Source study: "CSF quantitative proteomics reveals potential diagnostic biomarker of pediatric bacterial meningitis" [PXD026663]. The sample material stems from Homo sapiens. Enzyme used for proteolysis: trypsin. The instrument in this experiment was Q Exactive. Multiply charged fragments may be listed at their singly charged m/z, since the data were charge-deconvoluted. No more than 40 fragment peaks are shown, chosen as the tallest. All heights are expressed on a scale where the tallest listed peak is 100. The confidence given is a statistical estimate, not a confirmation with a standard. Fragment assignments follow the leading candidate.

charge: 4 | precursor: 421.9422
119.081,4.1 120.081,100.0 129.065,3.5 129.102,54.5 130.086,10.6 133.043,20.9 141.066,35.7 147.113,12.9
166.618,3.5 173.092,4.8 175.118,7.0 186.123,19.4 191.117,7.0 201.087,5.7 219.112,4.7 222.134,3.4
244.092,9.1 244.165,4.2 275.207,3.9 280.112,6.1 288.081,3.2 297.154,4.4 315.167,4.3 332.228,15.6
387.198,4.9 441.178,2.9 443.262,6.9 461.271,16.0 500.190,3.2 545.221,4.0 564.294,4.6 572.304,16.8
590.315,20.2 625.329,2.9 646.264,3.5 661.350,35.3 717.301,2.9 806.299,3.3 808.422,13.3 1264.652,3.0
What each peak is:
120.081	imm(F)
129.065	b1
129.102	y1-H2O
130.086	y1-NH3
133.043	imm(C(cam))
147.113	y1
166.618	y3 2+
173.092	internal AE-CO
186.123	internal GK
191.117	internal FA-CO
201.087	internal AE
219.112	internal FA
222.134	y4-H2O 2+
244.092	b2
275.207	y2
297.154	internal EGK-H2O
315.167	internal EGK
332.228	y3
443.262	y4-H2O
461.271	y4
572.304	y5-H2O
590.315	y5
661.350	y6
717.301	b6
808.422	y7
ID: [Carbamidomethyl]-ADDKETC[Carbamidomethyl]FAEEGKK (likely); AD[Carbamidomethyl]DKETC[Carbamidomethyl]FAEEGKK (unlikely)
Too few site-determining ions to place the modification firmly.
Source protein: Albumin (ALB, P02768); Protein positions: 585-598; Organism: Homo sapiens; Measured neutral mass: 1683.740 Da